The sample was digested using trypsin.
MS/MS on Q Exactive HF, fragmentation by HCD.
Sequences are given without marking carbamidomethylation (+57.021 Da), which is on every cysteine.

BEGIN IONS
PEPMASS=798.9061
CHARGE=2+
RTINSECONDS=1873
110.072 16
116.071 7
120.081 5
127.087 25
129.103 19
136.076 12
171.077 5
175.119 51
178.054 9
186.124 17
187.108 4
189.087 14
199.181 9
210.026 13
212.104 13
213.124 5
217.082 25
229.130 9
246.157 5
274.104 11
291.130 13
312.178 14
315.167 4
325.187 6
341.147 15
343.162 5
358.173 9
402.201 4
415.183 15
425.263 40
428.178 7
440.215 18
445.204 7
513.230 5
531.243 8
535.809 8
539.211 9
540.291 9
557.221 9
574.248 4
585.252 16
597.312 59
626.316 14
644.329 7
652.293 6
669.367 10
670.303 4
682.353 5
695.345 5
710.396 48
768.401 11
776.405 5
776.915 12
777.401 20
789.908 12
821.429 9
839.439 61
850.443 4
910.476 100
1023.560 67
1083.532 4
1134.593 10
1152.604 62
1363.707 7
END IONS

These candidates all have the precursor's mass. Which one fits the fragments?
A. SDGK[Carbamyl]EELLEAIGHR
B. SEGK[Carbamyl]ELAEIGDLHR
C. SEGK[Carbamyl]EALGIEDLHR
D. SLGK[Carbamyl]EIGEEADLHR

Candidate B.

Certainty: good
Interpreted peaks:
| m/z | ion |
|---|---|
| 110.072 | Imm-H |
| 175.119 | y1 |
| 189.087 | a2 |
| 217.082 | b2 |
| 229.130 | int. GK[Carbamyl] |
| 274.104 | b3 |
| 312.178 | y2 |
| 358.173 | int. EGK[Carbamyl] |
| 415.183 | int. EIGD |
| 425.263 | y3 |
| 428.178 | b4-NH3 |
| 445.204 | b4 |
| 540.291 | y4 |
| 557.221 | b5-NH3 |
| 574.248 | b5 |
| 597.312 | y5 |
| 670.303 | b6-NH3 |
| 682.353 | y12-NH3++ |
| 710.396 | y6 |
| 821.429 | y7-H2O |
| 839.439 | y7 |
| 910.476 | y8 |
| 1023.560 | y9 |
| 1134.593 | y10-H2O |
| 1152.604 | y10 |
| 1363.707 | y12-NH3 |